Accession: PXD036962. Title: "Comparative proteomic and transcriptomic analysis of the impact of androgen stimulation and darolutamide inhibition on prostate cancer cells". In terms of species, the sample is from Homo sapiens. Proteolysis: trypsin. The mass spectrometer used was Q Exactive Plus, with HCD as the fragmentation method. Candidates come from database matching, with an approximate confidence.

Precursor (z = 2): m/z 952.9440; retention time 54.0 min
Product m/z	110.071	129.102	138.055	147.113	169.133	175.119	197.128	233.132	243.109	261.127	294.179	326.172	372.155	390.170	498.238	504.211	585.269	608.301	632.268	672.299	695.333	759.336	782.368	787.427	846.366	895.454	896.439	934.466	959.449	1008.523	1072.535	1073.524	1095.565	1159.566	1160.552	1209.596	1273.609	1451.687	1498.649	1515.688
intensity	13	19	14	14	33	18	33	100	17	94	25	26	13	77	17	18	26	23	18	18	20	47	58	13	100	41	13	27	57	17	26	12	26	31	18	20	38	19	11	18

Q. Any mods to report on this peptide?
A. Yes, the following: oxidation on M1 and oxidation on M15.

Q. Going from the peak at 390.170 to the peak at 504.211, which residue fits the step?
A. Subtraction gives 114.041, which matches the residue mass of asparagine (N) (114.043).

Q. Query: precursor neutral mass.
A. It is 1903.873 Da, since (m/z − 1.00728) × 2 gives that value.

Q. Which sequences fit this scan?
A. M[+15.9949]LENQNSLLSSSSGM[+15.9949]FK
How sure: confident
Other contenders: none close

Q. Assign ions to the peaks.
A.
| m/z | ion |
|---|---|
| 129.102 | y1-H2O |
| 147.113 | y1 |
| 197.128 | b2-CH4SO |
| 233.132 | a2 |
| 243.109 | internal-NQ |
| 261.127 | b2 |
| 294.179 | y2 |
| 326.172 | b3-CH4SO |
| 372.155 | b3-H2O |
| 390.170 | b3 |
| 498.238 | y4 |
| 504.211 | b4 |
| 585.269 | y5 |
| 608.301 | y6-CH4SO |
| 632.268 | b5 |
| 672.299 | y6 |
| 695.333 | y7-CH4SO |
| 759.336 | y7 |
| 782.368 | y8-CH4SO |
| 846.366 | y8 |
| 895.454 | y9-CH4SO |
| 959.449 | y9 |
| 1072.535 | y10 |
| 1095.565 | y11-CH4SO |
| 1159.566 | y11 |
| 1273.609 | y12 |

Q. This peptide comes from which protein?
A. Monocarboxylate transporter 10 (SLC16A10, Q8TF71), residues 492 to 508.